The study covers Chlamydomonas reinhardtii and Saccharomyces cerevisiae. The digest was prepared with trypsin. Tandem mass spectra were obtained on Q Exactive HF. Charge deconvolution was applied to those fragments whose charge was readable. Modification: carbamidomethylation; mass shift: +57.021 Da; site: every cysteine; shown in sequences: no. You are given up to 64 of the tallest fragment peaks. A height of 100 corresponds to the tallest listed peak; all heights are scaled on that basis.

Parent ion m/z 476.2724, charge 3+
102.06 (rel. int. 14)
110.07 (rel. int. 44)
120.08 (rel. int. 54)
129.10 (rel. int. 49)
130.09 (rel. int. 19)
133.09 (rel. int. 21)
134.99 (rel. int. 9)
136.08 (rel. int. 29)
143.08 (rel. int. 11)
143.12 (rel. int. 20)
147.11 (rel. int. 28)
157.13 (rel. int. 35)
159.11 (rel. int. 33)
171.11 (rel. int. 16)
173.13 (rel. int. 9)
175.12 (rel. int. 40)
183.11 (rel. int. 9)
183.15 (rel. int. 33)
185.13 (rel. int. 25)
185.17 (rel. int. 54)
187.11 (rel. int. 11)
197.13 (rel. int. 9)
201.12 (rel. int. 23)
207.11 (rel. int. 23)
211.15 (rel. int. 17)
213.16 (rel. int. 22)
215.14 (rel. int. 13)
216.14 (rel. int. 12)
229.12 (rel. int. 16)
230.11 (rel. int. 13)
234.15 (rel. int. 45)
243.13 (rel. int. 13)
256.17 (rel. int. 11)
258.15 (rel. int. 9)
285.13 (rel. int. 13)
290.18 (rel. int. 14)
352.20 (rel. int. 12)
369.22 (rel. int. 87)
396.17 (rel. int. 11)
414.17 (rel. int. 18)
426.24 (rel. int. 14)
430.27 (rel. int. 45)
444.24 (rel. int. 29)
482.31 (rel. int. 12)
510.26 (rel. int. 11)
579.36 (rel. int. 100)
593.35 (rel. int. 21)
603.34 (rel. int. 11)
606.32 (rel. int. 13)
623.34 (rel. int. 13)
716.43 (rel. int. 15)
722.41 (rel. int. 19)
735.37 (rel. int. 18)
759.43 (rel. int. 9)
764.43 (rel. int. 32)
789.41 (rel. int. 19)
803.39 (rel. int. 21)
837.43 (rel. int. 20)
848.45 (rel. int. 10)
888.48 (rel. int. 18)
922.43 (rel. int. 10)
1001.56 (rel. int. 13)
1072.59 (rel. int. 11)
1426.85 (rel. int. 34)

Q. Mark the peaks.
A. 175.12 -> y1 +R | 369.22 -> y3 +PP | 482.31 -> y4 +L | 579.36 -> y5 +P | 290.18 -> y5^2 | 216.14 -> b2 +SK | 606.32 -> b5 +YNI | 735.37 -> b6 +E | 848.45 -> b7 +L | 352.20 -> y3-NH3 | 102.06 -> imm E | 136.08 -> imm Y

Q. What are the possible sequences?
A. SKYNIELPLPPR
Posterior probability: 0.99

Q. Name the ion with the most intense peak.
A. m/z 579.36: y5, the last 5 residues (PLPPR), charge 1+.

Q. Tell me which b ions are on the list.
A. b2, b5, b6 and b7.